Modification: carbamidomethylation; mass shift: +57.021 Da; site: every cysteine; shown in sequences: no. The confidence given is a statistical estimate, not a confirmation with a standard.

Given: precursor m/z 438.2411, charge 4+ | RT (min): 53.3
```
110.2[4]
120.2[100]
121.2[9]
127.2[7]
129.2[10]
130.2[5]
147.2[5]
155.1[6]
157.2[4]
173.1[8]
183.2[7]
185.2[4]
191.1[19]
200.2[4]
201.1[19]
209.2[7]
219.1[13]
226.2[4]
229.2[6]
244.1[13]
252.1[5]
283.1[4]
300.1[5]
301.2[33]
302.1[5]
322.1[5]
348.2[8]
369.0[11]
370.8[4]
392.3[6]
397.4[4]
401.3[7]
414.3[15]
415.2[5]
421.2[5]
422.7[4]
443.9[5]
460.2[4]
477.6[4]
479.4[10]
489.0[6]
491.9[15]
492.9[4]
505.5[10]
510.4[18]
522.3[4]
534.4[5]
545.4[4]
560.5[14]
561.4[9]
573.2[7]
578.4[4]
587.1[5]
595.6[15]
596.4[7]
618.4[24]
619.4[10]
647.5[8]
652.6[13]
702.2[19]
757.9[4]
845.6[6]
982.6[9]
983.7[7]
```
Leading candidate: FAEVLAHHNIGFIGPK
Chance of being right: 99%
Close rivals: none close
PTMs: none
Monoisotopic mass: 1748.9362 Da
Error: -0.5 ppm
From protein: Biotin carboxylase (accC, A0A1S1P342)
Protein's organism: Methylorubrum extorquens
Observed mass: 1748.935 Da
Matched peaks: y1 = 147.2, y2 = 244.1, y3 = 301.2, y4 = 414.3, y5 = 561.4, y6 = 618.4, y8 = 845.6, y9 = 982.6, y9++ = 491.9, y10++ = 560.5, y12++ = 652.6, y13++ = 702.2, b2 = 219.1, b3 = 348.2, b9++ = 510.4, y2-H2O = 226.2, b2-H2O = 201.1, a2 = 191.1, b11++ or y11++ = 595.6, imm. F = 120.2, y4 isotope = 415.2, y6 isotope = 619.4, y9 isotope = 983.7

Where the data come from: This sample is of Methylorubrum extorquens PA1 origin. Proteins were proteolysed with trypsin. Instrument = Orbitrap Fusion; fragmentation = HCD. Fragments were measured at unit resolution, so match them within 0.5 m/z.